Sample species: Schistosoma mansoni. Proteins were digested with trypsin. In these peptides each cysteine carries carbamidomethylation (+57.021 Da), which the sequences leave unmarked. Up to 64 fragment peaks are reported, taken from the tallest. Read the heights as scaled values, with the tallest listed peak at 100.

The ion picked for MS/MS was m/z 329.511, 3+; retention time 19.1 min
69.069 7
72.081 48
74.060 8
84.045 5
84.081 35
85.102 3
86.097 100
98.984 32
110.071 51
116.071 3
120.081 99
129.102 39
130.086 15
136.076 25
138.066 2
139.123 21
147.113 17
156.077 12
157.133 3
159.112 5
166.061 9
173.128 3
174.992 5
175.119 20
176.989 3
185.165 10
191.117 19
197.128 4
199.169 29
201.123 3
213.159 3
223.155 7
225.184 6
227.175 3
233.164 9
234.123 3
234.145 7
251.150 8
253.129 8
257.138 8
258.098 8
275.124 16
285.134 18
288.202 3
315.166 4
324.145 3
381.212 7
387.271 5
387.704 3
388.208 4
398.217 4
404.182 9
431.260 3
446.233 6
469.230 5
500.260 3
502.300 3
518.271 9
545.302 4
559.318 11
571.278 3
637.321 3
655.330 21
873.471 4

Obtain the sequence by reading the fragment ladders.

Precursor m/z 329.511 at 3+ works out to 985.511 Da neutral mass.

y ladder, starting at 19.018 for water plus a proton, read from the C-terminus:
y1 147.113: +128.095 = K
y2 234.145: +87.032 = S
y3 381.212: +147.067 = F
y4 518.271: +137.059 = H
y5 655.330: +137.059 = H
Difference between MH+ and the last y ion: 331.19 = a stretch of undetermined residues

Combined: <331.19>HHFSK. These steps give only the mass of each gap.

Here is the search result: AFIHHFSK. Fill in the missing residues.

331.19 = AFI (calculated 331.190)
The peptide's calculated mass is 985.513 Da.

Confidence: 0.99
Assigned peaks:
* 74.06 = y(1)^2
* 84.08 = imm(K-NH3)
* 86.10 = imm(L/I)
* 110.07 = imm(H)
* 120.08 = imm(F)
* 129.10 = y(1)-H2O
* 130.09 = y(1)-NH3
* 147.11 = y(1)
* 191.12 = a(2)
* 223.16 = internal IH-CO
* 234.15 = y(2)
* 251.15 = internal IH
* 257.14 = internal HF-CO
* 275.12 = internal HH
* 285.13 = internal HF
* 381.21 = y(3)
* 388.21 = internal IHH
* 398.22 = internal FIH
* 500.26 = y(4)-H2O
* 518.27 = y(4)
* 637.32 = y(5)-H2O
* 655.33 = y(5)